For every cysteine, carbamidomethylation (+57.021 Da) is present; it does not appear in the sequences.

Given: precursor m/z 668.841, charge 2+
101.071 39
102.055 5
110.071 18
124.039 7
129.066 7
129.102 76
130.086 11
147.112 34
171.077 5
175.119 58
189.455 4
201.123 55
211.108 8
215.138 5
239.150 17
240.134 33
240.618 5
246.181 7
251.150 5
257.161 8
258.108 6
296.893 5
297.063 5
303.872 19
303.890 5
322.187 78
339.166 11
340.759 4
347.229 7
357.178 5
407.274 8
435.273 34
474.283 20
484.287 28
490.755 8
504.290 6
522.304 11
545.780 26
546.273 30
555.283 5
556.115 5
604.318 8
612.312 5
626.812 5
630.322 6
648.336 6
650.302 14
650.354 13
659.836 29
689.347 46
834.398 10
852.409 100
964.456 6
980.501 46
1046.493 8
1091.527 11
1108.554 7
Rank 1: EVQKYGEEQVK
Confidence: 99%
Alternatives: n/a
PTMs: none
Monoisotopic mass: 1335.6670 Da
Intensity explained: 57%
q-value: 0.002
From protein: F-BAR domain only protein 2 (FCHO2, Q0JRZ9)
Protein positions: 100-110
Neutral mass: 1335.667 Da
Residues the ladder does not order: G6-E7, E8-Q9
Interpreted peaks: y1+ (147.112), y2+ (246.181), y6+ (689.347), y7+ (852.409), y8+ (980.501), y8++ (490.755), y9+ (1108.554), y10++ (604.318), b3+ (357.178), b5+ (648.336), b7+ (834.398), y1-H2O+ (129.102), y1-NH3+ (130.086), y9-NH3+ (1091.527), y9-H2O++ (545.780), y9-NH3++ (546.273), b2-H2O+ (211.108), b3-H2O+ (339.166), b5-H2O+ (630.322), a1+ (102.055), a2+ (201.123), p-H2O++ (659.836), internal QK (257.161), internal EQ (258.108), imm. Q (101.071)

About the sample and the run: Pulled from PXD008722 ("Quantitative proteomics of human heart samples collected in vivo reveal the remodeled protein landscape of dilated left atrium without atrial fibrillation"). Species sampled: Homo sapiens. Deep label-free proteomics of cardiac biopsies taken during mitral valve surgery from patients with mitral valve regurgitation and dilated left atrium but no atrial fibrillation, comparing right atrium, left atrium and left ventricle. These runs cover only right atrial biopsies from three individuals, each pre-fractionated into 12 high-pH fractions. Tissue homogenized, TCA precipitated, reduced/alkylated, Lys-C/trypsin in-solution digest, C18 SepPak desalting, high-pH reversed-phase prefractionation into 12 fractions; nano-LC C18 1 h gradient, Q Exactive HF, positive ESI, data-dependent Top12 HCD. Sample conditions: material: right atrium biopsy; clinical group: mitral valve regurgitation; fraction: 7. Digestion protease: trypsin. For these spectra the fragmentation method was HCD.